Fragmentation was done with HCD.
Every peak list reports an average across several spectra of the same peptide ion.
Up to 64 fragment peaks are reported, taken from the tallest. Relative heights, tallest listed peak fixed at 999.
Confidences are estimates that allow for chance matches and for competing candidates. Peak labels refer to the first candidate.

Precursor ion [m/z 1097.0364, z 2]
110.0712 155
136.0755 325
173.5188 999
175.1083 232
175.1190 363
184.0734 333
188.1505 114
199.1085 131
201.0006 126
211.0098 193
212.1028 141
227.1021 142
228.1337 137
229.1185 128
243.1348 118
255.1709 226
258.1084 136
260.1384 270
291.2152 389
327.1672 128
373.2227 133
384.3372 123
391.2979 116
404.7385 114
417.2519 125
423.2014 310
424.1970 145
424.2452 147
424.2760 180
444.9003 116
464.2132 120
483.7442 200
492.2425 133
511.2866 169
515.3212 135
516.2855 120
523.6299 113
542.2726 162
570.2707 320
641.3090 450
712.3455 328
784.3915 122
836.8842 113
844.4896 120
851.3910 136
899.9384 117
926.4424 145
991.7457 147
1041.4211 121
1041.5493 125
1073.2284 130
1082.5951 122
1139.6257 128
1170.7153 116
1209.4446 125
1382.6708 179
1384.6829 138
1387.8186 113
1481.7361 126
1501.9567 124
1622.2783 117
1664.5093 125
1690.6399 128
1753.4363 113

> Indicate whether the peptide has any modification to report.
Yes, namely an iTRAQ 4-plex tag on the N-terminus.

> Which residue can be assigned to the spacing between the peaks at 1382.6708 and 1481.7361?
Peak-to-peak difference 99.0653; matches valine (V), residue mass 99.0684.

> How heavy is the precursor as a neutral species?
M = (m/z − 1.00728) × 2 = 2192.058 Da.

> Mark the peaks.
175.1190 = y1 +R, 492.2425 = y4 +TTD, 851.3910 = y7 +MID, 1382.6708 = y12, 1481.7361 = y13 +V, 260.1384 = b1 +(itraq4)-D, 423.2014 = b2 +Y, 570.2707 = b3 +F, 641.3090 = b4 +A, 712.3455 = b5 +A, 926.4424 = b7 +VD, 542.2726 = a3, 417.2519 = int AVVF, 136.0755 = immonium Y, 424.1970 = b2 M+1

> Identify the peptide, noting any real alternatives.
(itraq4)-DYFAAVDAVVFMIDTTDR
Assignment confidence: 99%

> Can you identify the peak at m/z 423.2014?
The signal at m/z 423.2014 corresponds to b2, namely the first 2 residues (DY), charge 1+.

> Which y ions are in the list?
y1, y4, y7, y12 and y13.